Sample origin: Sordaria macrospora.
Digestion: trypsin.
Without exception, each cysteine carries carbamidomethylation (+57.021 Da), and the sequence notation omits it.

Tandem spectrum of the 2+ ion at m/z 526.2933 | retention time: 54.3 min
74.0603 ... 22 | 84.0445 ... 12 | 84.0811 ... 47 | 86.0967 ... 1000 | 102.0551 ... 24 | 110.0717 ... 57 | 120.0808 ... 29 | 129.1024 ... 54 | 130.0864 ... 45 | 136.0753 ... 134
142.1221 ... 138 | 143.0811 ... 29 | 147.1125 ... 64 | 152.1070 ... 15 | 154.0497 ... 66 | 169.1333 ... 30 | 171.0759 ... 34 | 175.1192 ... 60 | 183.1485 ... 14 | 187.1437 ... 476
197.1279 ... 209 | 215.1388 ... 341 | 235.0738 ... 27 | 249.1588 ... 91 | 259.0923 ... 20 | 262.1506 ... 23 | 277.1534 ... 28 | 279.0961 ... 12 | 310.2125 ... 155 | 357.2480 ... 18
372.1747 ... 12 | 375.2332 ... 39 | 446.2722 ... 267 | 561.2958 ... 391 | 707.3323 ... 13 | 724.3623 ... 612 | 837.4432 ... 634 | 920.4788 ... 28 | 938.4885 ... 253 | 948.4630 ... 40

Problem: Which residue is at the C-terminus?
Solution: R (arginine).

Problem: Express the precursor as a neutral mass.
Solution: The m/z less the proton mass (1.00728), all multiplied by 2, is 1050.572 Da.

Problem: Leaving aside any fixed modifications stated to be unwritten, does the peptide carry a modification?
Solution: Negative.

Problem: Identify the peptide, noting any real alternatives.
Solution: ITLYDALSR (0.99)

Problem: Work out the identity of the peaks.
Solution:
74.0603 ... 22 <imm. T> | 84.0445 ... 12 <?> | 84.0811 ... 47 <?> | 86.0967 ... 1000 <imm. L/I> | 102.0551 ... 24 <?> | 110.0717 ... 57 <?> | 120.0808 ... 29 <?> | 129.1024 ... 54 <?> | 130.0864 ... 45 <?> | 136.0753 ... 134 <imm. Y>
142.1221 ... 138 <?> | 143.0811 ... 29 <?> | 147.1125 ... 64 <?> | 152.1070 ... 15 <?> | 154.0497 ... 66 <?> | 169.1333 ... 30 <?> | 171.0759 ... 34 <?> | 175.1192 ... 60 <y(1)> | 183.1485 ... 14 <?> | 187.1437 ... 476 <a(2)>
197.1279 ... 209 <b(2)-H2O> | 215.1388 ... 341 <b(2)> | 235.0738 ... 27 <?> | 249.1588 ... 91 <internal LY-CO> | 259.0923 ... 20 <?> | 262.1506 ... 23 <y(2)> | 277.1534 ... 28 <internal LY> | 279.0961 ... 12 <internal YD> | 310.2125 ... 155 <b(3)-H2O> | 357.2480 ... 18 <?>
372.1747 ... 12 <?> | 375.2332 ... 39 <y(3)> | 446.2722 ... 267 <y(4)> | 561.2958 ... 391 <y(5)> | 707.3323 ... 13 <y(6)-NH3> | 724.3623 ... 612 <y(6)> | 837.4432 ... 634 <y(7)> | 920.4788 ... 28 <y(8)-H2O> | 938.4885 ... 253 <y(8)> | 948.4630 ... 40 <?>

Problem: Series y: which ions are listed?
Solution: y1, y2, y3, y4, y5, y6, y7 and y8.

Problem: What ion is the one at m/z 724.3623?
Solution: The ion at m/z 724.3623 is y(6), corresponding to the last 6 residues (YDALSR), charge 1+.